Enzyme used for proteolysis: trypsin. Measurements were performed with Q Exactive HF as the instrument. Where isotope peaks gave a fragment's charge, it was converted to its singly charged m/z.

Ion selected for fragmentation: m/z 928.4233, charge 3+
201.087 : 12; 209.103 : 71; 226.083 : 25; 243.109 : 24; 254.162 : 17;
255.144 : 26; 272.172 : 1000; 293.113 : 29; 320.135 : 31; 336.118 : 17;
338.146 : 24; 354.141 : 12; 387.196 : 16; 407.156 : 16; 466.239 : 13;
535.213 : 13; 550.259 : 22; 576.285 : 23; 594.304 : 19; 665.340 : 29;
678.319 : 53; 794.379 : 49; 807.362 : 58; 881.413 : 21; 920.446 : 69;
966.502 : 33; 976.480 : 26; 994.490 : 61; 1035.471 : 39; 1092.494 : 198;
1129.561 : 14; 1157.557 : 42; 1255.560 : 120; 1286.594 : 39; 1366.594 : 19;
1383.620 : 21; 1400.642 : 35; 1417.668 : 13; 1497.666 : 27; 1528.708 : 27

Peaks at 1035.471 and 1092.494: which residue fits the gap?
Gap of 57.023 observed, consistent with residue mass 57.021 for glycine (G).

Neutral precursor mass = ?
2782.248 Da [(m/z − 1.00728) × 3].

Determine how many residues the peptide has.
Residues: 23.

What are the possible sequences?
1. HAEKQAESLYENQYGDLEQYDPR (0.99)

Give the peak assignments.
ion	m/z
y2	272.172
y9	1092.494
y10	1255.560
b2	209.103
y7	920.446
b9	994.490
y6	807.362
y5	678.319
b7	794.379
b10	1157.557
b11	1286.594
y8	1035.471
b12	1400.642
a9	966.502
b3-H2O	320.135
internal YE	293.113
b6	665.340
b13	1528.708
y12	1497.666
b9-H2O	976.480
y2-NH3	255.144
internal NQ	243.109
b3	338.146
b5-H2O	576.285
y4	550.259
b8	881.413
y11	1383.620
y11-NH3	1366.594
b5	594.304
internal YGD	336.118
y2-H2O	254.162
internal YEN	407.156
y3	387.196
a10	1129.561
b4	466.239
internal YENQ	535.213
internal AE	201.087

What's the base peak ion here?
m/z 272.172 is identified as y2, representing the last 2 residues (PR), charge 1+.

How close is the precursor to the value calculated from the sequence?
The calculated m/z comes out at 928.4230, for an error of +0.4 ppm.